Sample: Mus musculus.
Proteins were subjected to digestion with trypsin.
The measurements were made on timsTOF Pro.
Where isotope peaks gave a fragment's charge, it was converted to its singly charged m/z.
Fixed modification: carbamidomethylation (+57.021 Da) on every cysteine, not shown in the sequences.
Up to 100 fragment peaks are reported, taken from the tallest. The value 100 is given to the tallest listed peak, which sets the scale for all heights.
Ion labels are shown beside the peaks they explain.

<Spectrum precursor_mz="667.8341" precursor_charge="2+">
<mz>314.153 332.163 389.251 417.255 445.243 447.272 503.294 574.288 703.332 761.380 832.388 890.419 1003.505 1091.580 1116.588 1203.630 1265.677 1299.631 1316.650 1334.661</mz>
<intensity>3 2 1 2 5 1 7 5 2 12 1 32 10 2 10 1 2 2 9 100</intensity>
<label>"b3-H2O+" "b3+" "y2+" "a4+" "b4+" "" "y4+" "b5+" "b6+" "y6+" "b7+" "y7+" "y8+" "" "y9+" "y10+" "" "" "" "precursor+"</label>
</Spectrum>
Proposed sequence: MSLIEEEGGK[+86.0368]R (confidence 90%)
Precursor mass error: -0.8 ppm
Protein match: Glycogen phosphorylase, liver form (Pygl, Q9ET01)
Residues: 429-439
Organism: Mus musculus
Precursor neutral mass: 1333.654 Da